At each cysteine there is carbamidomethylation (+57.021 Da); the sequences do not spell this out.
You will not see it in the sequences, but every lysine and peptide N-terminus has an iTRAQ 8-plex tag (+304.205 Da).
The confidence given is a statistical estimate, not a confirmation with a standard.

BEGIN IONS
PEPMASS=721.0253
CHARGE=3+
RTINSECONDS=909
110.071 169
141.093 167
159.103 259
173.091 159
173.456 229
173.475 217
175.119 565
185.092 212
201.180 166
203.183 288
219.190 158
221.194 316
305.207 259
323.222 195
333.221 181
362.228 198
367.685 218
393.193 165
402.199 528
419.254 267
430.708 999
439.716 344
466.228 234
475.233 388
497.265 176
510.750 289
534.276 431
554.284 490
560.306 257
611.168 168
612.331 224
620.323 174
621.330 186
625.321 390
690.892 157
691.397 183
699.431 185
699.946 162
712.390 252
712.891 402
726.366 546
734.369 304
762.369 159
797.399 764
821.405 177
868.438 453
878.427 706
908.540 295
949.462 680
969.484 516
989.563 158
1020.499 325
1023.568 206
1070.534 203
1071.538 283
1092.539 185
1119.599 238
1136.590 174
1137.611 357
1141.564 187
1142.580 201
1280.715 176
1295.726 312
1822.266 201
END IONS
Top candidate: GGSGGGGSGAAATTAATAGGQHR
Estimated confidence: near certain, 99%
Mods: only the fixed ones
Chemical formula: C78[13C]7H141N32[15N]O33
Theoretical neutral mass: 2160.0575 Da
Precursor mass error: -1.6 ppm
Backbone bonds with an ion: 15 of 22
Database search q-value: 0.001
Observed mass: 2160.054 Da
Order not fixed by the main ion series: G1-G2, S3-G5, G19-H22
Annotated peaks: y1 = 175.119, y5 = 554.284, y6 = 625.321, y7 = 726.366, y8 = 797.399, y9 = 868.438, y10 = 969.484, y11 = 1070.534, y12 = 1141.564, b2 = 419.254, b5 = 620.323, b7 = 734.369, b8 = 821.405, b9 = 878.427, b10 = 949.462, b11 = 1020.499, y18-H2O 2+ = 762.369, Imm-H = 110.071

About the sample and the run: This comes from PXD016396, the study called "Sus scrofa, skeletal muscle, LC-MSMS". The material is from Sus scrofa domesticus. The enzyme used for digestion was trypsin. Fragmentation: HCD; instrument: Orbitrap Fusion.